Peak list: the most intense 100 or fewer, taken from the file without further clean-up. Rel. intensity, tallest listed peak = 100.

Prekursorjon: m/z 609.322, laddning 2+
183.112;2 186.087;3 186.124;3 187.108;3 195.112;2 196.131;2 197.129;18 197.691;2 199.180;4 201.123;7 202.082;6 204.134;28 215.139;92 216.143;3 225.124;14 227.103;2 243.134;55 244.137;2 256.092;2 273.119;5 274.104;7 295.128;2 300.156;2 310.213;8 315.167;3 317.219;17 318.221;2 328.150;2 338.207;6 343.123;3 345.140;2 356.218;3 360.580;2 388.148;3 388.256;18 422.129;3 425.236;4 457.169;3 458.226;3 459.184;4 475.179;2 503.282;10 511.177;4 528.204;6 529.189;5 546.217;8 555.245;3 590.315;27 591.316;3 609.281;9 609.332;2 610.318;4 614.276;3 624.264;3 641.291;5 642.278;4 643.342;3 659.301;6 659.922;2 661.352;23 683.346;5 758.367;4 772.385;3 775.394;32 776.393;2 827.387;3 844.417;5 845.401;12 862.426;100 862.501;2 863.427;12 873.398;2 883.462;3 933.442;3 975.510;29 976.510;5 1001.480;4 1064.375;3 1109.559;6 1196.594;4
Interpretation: ELISNASDALGK
Chance of being right: 0.99
Monoisotopic mass: 1216.6299 Da; Explained intensity: 78%; Bond coverage: 9 of 11; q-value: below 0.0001; Protein's organism: Chlorobaculum tepidum; Observed mass: 1216.629 Da; Residues the ladder does not order: E1-L2, G11-K12
Assignments:
204.134 → y2
317.219 → y3
388.256 → y4
503.282 → y5
590.315 → y6
661.352 → y7
775.394 → y8
862.426 → y9
975.510 → y10
243.134 → b2
356.218 → b3
186.124 → y2-H2O
187.108 → y2-NH3
643.342 → y7-H2O
758.367 → y8-NH3
844.417 → y9-H2O
845.401 → y9-NH3
225.124 → b2-H2O
338.207 → b3-H2O
425.236 → b4-H2O
215.139 → a2
183.112 → int IS-H2O
186.087 → int NA
201.123 → int IS
202.082 → int SN
256.092 → int ASD-H2O
273.119 → int SNA
274.104 → int ASD
300.156 → int DAL
315.167 → int ISN
345.140 → int ASDA
388.148 → int NASD
216.143 → a2 13C
244.137 → b2 13C
318.221 → y3 13C
591.316 → y6 13C
776.393 → y8 13C
863.427 → y9 13C
976.510 → y10 13C
Apparently also in the isolation window: ASAKPM(ox)APETPAASPETVEEHIR, 4+, precursor 609.55. Ions: y5 683.346, y7 883.462, y9 1109.559, y10 1196.594

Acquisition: Sample: Chlorobaculum tepidum TLS. Lysis in S-TRAP buffer, TCEP/IAA, S-TRAP digestion, C18 desalting; nanoLC (C18, 45 min gradient for globules, 180 min for cells) on Orbitrap Fusion Lumos, DDA, HCD. Experimental condition: material: whole cell lysate; time: 40 hours post incubation. For digestion, trypsin was used. Fragmented by HCD.